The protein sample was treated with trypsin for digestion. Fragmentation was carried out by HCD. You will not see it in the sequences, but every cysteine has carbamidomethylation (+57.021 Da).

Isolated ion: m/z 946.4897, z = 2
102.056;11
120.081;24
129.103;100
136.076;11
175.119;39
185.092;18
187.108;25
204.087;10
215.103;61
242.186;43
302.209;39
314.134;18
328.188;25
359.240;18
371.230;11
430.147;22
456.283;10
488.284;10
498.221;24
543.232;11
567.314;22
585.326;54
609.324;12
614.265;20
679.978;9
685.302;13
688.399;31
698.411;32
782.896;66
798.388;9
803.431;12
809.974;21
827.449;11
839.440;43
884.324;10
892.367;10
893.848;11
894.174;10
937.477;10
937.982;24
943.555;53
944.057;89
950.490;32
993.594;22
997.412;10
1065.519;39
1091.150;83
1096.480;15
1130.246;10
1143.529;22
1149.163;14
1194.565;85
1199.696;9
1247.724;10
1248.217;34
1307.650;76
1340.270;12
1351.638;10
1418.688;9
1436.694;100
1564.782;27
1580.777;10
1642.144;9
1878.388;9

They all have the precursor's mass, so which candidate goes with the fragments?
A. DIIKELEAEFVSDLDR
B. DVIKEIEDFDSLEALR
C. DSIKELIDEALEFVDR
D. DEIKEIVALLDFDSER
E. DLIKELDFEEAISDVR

DVIKEIEDFDSLEALR, labeled B.

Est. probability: 0.99
Annotated peaks:
  102.056 Imm-E
  120.081 Imm-F
  175.119 y1
  187.108 a2
  215.103 b2
  242.186 internal IK
  328.188 b3
  359.240 y3
  371.230 internal IKE
  456.283 b4
  488.284 y4
  567.314 b5-H2O
  585.326 b5
  688.399 y6
  698.411 b6
  782.896 y13²⁺
  803.431 y7
  827.449 b7
  839.440 y14²⁺
  937.477 p-H2O²⁺
  937.982 p-NH3²⁺
  950.490 y8
  1065.519 y9
  1194.565 y10
  1307.650 y11
  1418.688 y12-H2O
  1436.694 y12
  1564.782 y13